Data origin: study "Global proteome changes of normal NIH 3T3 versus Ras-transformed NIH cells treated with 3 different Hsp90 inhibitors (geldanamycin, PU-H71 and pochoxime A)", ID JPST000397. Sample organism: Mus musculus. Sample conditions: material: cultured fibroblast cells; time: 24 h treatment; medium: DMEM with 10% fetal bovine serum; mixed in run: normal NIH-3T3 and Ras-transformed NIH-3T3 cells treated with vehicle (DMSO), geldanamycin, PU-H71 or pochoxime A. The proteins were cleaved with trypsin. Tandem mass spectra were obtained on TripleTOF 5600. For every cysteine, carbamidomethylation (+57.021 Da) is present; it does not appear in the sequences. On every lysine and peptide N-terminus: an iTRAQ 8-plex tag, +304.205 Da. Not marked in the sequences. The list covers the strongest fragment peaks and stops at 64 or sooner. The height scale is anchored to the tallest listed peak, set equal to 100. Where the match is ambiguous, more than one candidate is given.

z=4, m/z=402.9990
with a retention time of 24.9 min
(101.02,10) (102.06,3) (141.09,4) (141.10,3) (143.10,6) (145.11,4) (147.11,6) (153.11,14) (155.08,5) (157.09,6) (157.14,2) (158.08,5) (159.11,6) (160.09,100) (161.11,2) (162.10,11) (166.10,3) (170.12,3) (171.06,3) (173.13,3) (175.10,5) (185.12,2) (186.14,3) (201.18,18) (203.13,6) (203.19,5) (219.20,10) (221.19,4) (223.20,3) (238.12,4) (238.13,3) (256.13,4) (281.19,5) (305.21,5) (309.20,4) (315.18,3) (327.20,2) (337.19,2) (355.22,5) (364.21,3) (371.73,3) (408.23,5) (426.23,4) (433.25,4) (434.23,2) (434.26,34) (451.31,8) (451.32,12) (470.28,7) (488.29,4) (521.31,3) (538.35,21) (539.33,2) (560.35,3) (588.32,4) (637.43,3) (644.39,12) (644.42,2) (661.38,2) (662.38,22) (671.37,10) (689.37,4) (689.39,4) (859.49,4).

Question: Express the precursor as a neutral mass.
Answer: 1607.967 Da, where the mass equals 4 times (m/z − 1.00728).

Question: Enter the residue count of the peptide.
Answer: A total of 10 residues.

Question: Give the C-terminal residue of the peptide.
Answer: Lysine, symbol K.

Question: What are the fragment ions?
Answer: 451.32 = y1 +K, 538.35 = y2 +S, 637.43 = y3 +V, 434.26 = b1 +E, 588.32 = b3 +PG, 689.37 = b4 +T, 859.49 = b6 +VA, 671.37 = b4-H2O, 661.38 = a4, 305.21 = tag ion

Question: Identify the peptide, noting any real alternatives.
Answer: EPGTVALVSK
Chance of being right: 0.99

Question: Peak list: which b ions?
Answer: b1, b3, b4 and b6.